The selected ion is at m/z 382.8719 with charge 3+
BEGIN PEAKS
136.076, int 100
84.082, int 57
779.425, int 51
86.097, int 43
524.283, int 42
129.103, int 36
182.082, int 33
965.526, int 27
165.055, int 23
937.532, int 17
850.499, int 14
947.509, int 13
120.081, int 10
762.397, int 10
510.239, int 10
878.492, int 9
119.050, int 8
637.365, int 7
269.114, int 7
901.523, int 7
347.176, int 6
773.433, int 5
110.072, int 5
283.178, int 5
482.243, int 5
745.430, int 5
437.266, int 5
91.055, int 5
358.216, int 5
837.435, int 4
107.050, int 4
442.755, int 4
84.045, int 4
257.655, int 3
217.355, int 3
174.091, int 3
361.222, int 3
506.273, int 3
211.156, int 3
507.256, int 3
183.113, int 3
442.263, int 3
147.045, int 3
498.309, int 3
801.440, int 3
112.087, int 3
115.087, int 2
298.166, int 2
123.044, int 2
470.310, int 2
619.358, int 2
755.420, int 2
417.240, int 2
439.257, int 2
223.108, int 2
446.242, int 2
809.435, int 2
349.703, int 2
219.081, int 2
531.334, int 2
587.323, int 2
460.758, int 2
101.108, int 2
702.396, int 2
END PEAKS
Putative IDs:
* KAM[+15.9949]YIRVSY [99%]
PTMs: oxidation on M3
Calculated mass: 1145.5903 Da
Precursor error: +3.1 ppm
Matched intensity: 74%
Backbone bonds with an ion: 6 of 8
From protein: Transient receptor potential cation channel subfamily M member 1 (TRPM1, Q7Z4N2)
Measured neutral mass: 1145.594 Da
What each peak is:
84.082	immonium K-NH3
86.097	immonium L/I
101.108	a1
112.087	immonium R-NH3
136.076	immonium Y
174.091	b3^2
182.082	y1
183.113	b2-NH3
219.081	internal AM[+15.9949]
269.114	y2
283.178	b3-CH4SO
347.176	b3
446.242	b4-CH4SO
482.243	a4
506.273	y4-H2O
507.256	y4-NH3
510.239	b4
524.283	y4
619.358	y5-H2O
637.365	y5
762.397	b6-NH3
779.425	b6
850.499	a7
878.492	b7
901.523	b8-CH4SO
937.532	a8
947.509	b8-H2O
965.526	b8

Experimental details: The sample analysed here came from Homo sapiens. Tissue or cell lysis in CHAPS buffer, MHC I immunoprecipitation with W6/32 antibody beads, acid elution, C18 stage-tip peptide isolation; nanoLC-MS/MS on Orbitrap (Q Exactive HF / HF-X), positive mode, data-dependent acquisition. Recorded for this sample: extract: MHC class I immunoprecipitated peptides. Prep note: protease digestion skipped.